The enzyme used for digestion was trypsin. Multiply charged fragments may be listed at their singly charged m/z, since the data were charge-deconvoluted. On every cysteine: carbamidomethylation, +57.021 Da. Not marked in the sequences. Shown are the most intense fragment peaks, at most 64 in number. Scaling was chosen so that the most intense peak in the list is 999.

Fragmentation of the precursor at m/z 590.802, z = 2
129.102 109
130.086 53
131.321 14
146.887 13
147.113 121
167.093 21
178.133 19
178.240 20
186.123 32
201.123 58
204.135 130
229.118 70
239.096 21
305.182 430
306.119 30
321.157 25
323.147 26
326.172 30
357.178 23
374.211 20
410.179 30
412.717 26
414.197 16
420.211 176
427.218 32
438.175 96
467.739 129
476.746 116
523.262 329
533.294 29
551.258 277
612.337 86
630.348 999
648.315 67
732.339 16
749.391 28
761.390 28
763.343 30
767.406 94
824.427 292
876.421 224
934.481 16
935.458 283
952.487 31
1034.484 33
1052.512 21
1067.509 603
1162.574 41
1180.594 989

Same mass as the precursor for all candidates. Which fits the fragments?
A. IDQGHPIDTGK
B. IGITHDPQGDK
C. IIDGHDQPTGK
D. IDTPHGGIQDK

A
The number of matched b and y ions is 20 for A, 3 for B, 7 for C and 7 for D.

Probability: 99%
Peak annotations: 147.113 (y1), 204.135 (y2), 305.182 (y3), 420.211 (y4), 533.294 (y5), 630.348 (y6), 767.406 (y7), 824.427 (y8), 412.717 (y8++), 952.487 (y9), 476.746 (y9++), 1067.509 (y10), 229.118 (b2), 357.178 (b3), 414.197 (b4), 551.258 (b5), 648.315 (b6), 761.390 (b7), 876.421 (b8), 1034.484 (b10), 129.102 (y1-H2O), 130.086 (y1-NH3), 186.123 (y2-H2O), 612.337 (y6-H2O), 749.391 (y7-H2O), 934.481 (y9-H2O), 935.458 (y9-NH3), 467.739 (y9-H2O++), 201.123 (a2), 523.262 (a5), 1180.594 (prec), 323.147 (QGH internal), 326.172 (PID internal), 427.218 (PIDT internal), 438.175 (DQGH internal)